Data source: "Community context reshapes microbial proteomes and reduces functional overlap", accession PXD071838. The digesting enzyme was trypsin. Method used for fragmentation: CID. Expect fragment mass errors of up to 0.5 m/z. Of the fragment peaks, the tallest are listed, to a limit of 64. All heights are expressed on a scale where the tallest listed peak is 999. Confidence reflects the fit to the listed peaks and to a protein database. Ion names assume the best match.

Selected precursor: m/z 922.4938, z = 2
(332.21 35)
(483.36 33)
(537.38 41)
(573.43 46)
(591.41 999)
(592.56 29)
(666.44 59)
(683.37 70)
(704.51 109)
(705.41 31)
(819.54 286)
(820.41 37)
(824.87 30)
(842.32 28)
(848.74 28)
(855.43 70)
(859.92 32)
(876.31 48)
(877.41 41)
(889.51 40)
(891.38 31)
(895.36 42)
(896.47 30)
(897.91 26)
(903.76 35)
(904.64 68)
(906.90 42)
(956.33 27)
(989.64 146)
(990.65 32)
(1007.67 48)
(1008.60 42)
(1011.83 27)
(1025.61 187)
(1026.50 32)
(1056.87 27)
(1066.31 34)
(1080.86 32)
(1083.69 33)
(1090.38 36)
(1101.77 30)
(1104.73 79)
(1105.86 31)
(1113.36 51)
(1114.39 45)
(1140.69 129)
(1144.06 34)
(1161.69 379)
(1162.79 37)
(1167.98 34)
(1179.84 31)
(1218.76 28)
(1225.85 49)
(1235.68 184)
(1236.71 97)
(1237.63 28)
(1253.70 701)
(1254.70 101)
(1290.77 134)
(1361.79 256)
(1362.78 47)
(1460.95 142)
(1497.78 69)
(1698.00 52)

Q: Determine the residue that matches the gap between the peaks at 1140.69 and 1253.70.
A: Between the peaks lies a gap of 113.01, matching leucine or isoleucine (L/I), for which the residue mass is 113.08.

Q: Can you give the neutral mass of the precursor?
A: Evaluating 2 × (m/z − 1.00728) gives 1842.973 Da.

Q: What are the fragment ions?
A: 591.41: y5 | 704.51: y6 | 819.54: y7 | 989.64: y9 | 1104.73: y10 | 1161.69: y11 | 1290.77: y12 | 1361.79: y13 | 1460.95: y14 | 483.36: b5 | 683.37: b7 | 855.43: b9 | 1025.61: b11 | 1140.69: b12 | 1253.70: b13 | 1497.78: b15 | 1698.00: b17 | 573.43: y5-H2O | 537.38: b6-NH3 | 666.44: b7-NH3 | 1007.67: b11-H2O | 1235.68: b13-H2O | 592.56: y5 iso1 | 705.41: y6 iso1 | 820.41: y7 iso1 | 990.65: y9 iso1 | 1026.50: b11 iso1 | 1105.86: y10 iso1 | 1162.79: y11 iso1 | 1254.70: b13 iso1 | 1362.78: y13 iso1

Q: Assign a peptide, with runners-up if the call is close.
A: GNLVVAEGDGIDIPFSIK
Posterior probability: 99%

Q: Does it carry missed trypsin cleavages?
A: No missed sites.

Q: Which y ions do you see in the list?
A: y5, y6, y7, y9, y10, y11, y12, y13 and y14.